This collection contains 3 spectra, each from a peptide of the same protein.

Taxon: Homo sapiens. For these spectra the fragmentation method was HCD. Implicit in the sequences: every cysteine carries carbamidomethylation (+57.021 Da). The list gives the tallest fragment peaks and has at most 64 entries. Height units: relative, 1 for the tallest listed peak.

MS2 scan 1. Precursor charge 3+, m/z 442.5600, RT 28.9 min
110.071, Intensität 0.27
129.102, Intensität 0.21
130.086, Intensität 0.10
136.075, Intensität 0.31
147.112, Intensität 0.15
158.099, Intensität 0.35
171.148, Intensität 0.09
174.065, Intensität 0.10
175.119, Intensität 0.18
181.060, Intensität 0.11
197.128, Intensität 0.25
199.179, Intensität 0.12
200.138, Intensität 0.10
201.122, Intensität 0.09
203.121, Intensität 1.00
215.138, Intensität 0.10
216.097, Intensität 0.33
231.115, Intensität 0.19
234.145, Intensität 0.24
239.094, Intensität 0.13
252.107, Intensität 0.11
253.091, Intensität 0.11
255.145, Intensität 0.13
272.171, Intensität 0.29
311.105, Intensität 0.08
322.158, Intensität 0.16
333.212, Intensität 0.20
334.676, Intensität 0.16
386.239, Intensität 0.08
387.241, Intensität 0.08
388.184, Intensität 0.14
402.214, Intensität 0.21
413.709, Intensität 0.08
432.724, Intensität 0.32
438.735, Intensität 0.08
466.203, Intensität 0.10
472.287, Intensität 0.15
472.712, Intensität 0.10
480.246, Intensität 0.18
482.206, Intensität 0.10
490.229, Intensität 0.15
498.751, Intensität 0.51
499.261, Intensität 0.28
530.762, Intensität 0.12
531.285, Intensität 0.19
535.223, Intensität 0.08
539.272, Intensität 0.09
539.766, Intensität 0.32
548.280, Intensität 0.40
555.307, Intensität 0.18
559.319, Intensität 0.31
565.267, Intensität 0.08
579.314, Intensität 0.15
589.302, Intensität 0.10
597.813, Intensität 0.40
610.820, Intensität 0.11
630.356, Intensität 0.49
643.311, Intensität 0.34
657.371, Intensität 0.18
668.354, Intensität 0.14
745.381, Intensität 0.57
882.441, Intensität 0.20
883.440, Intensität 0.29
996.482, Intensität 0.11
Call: MVVNHDASSIPR
Estimated confidence: 99%
Annotation: 110.071 -> H immonium, 175.119 -> y1, 201.122 -> int SI, 203.121 -> a2, 231.115 -> b2, 252.107 -> int NH, 253.091 -> int HD, 255.145 -> y2-NH3, 272.171 -> y2, 466.203 -> int VNHD, 472.287 -> y4, 490.229 -> y9-NH3++, 539.272 -> y10-H2O++, 539.766 -> y10-NH3++, 548.280 -> y10++, 559.319 -> y5, 589.302 -> y11-NH3++, 597.813 -> y11++, 630.356 -> y6, 745.381 -> y7, 882.441 -> y8, 996.482 -> y9

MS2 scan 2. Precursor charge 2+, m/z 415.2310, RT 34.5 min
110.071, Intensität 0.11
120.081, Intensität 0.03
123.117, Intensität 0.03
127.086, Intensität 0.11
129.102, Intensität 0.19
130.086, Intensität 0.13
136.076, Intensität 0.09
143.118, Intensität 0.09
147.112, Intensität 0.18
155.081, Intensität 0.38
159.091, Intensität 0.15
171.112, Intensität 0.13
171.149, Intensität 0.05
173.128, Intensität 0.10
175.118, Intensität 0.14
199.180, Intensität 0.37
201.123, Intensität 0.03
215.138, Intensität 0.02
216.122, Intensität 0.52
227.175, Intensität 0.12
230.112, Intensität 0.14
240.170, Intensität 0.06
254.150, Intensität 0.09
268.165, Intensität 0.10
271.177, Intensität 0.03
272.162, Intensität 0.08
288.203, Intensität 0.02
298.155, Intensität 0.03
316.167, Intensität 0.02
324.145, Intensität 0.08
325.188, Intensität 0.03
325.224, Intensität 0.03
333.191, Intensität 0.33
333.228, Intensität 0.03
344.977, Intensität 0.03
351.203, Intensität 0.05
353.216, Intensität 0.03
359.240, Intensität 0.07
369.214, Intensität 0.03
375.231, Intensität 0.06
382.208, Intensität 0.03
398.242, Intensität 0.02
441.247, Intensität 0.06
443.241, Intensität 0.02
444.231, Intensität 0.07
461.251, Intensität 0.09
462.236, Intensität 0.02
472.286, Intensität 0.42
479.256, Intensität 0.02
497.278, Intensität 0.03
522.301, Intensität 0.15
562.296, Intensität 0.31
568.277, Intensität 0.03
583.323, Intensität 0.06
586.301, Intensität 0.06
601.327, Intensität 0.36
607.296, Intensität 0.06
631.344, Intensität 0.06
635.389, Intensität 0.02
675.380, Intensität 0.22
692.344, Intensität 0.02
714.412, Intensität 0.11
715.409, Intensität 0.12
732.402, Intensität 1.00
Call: PGITQWK
Estimated confidence: 99%
Annotation: 127.086 -> a2, 129.102 -> y1-H2O, 130.086 -> y1-NH3, 143.118 -> int GI-CO, 147.112 -> y1, 155.081 -> b2, 159.091 -> W immonium, 171.112 -> int GI, 215.138 -> int IT, 230.112 -> int TQ, 240.170 -> a3, 254.150 -> int GIT-H2O, 268.165 -> b3, 272.162 -> int GIT, 316.167 -> y2-NH3, 333.191 -> y2, 351.203 -> b4-H2O, 369.214 -> b4, 443.241 -> y3-H2O, 461.251 -> y3, 479.256 -> b5-H2O, 562.296 -> y4, 675.380 -> y5, 732.402 -> y6

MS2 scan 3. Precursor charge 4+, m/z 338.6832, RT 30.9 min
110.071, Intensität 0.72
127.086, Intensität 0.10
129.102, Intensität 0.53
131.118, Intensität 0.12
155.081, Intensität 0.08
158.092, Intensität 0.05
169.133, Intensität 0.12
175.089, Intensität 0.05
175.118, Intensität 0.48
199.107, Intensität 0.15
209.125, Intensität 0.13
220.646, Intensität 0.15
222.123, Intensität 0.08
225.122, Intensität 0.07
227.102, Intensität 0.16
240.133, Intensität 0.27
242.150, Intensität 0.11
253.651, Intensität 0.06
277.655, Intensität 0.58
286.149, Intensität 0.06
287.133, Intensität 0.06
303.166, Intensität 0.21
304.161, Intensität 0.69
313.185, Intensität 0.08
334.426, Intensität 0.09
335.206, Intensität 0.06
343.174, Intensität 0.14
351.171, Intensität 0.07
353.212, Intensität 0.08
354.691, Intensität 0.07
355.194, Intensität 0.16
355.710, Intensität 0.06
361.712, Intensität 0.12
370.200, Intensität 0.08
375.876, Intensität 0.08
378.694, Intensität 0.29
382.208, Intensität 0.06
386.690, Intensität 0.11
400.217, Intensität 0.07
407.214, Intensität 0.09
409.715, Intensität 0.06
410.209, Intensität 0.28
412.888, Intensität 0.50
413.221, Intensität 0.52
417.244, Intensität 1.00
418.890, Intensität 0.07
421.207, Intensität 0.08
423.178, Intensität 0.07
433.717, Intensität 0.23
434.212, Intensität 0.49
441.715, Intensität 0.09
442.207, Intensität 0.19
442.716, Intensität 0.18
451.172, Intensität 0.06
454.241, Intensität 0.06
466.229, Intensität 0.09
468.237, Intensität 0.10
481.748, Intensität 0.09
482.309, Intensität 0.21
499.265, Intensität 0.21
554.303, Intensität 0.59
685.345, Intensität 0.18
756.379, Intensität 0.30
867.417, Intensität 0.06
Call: PEKLQAMHLER
Estimated confidence: 99%
Annotation: 110.071 -> H immonium, 158.092 -> y1-NH3, 175.118 -> y1, 199.107 -> a2, 209.125 -> y3++, 227.102 -> b2, 242.150 -> int LQ, 277.655 -> y4++, 286.149 -> y2-H2O, 287.133 -> y2-NH3, 304.161 -> y2, 313.185 -> int LQA, 334.426 -> p-NH3++++, 343.174 -> y5++, 355.194 -> b3, 375.876 -> y9+++, 378.694 -> y6++, 400.217 -> y3-NH3, 417.244 -> y3, 418.890 -> y10+++, 433.717 -> y7-H2O++, 434.212 -> y7-NH3++, 468.237 -> b8++, 499.265 -> y8++, 554.303 -> y4, 685.345 -> y5, 756.379 -> y6, 867.417 -> y7-NH3

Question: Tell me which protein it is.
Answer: RNA cytosine C(5)-methyltransferase NSUN2 (NSUN2, Q08J23).

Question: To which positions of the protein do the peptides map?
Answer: MVVNHDASSIPR (237-248), PGITQWK (359-365), PEKLQAMHLER (398-408).

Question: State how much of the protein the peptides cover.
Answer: The coverage comes to 30 of 767 residues, or 4%.